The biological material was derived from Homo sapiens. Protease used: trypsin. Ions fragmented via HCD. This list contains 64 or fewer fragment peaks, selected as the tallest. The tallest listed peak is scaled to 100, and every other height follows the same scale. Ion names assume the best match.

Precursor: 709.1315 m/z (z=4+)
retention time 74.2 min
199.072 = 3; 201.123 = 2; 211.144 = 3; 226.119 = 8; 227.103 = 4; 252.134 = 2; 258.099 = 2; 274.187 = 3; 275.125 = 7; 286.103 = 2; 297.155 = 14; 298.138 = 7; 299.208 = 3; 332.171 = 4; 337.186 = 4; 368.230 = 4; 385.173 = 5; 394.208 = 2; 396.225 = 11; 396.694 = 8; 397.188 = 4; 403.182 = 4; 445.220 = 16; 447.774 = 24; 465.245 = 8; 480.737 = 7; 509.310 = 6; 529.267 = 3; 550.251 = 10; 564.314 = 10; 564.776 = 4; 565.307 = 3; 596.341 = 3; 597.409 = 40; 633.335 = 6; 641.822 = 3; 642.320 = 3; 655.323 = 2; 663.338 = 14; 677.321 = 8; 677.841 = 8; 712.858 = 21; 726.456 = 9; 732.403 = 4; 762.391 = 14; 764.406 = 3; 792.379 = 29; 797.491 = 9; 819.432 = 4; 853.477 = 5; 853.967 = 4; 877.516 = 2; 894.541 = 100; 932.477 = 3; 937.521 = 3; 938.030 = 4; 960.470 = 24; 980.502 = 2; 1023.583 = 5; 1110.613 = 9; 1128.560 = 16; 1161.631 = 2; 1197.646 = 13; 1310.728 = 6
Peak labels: 201.12 int(LS), 211.14 int(PL), 226.12 int(APG), 227.10 int(EP), 274.19 y(2), 275.13 b(2), 297.16 int(APGA), 298.14 int(EPA), 299.21 y(5)²⁺, 332.17 b(5)²⁺, 337.19 int(PAPA), 385.17 b(3)-H2O, 394.21 int(PAPGA), 396.23 int(PGAAV), 396.69 b(6)²⁺, 403.18 b(3), 445.22 b(7)²⁺, 447.77 y(8)²⁺, 465.25 int(PAPGAA), 480.74 b(8)²⁺, 509.31 int(PGAAVL), 529.27 b(9)²⁺, 550.25 b(4), 597.41 y(5), 641.82 b(12)²⁺, 642.32 b(12)²⁺ isotope, 663.34 b(5), 712.86 b(14)²⁺, 726.46 y(6), 732.40 y(14)-NH3²⁺, 762.39 b(15)²⁺, 792.38 b(6), 797.49 y(7), 853.48 y(17)²⁺, 877.52 y(8)-NH3, 894.54 y(8), 932.48 a(8), 937.52 y(19)²⁺, 938.03 y(19)²⁺ isotope, 960.47 b(8), 1023.58 y(9), 1110.61 y(10), 1128.56 b(10), 1197.65 y(11), 1310.73 y(12)
Candidates, best first:
1) HHQFLEPAPAPGAAVLSSEPAEPLLVR	99%
Mods: none
Monoisotopic mass: 2832.4923 Da
Intensity explained: 87%
Cleavages seen: 20 of 26
Source protein: Centromere protein T (CENPT, Q96BT3)
Location: 413-439
Residues whose order the peaks leave open: P11-G12, P23-L25, V26-R27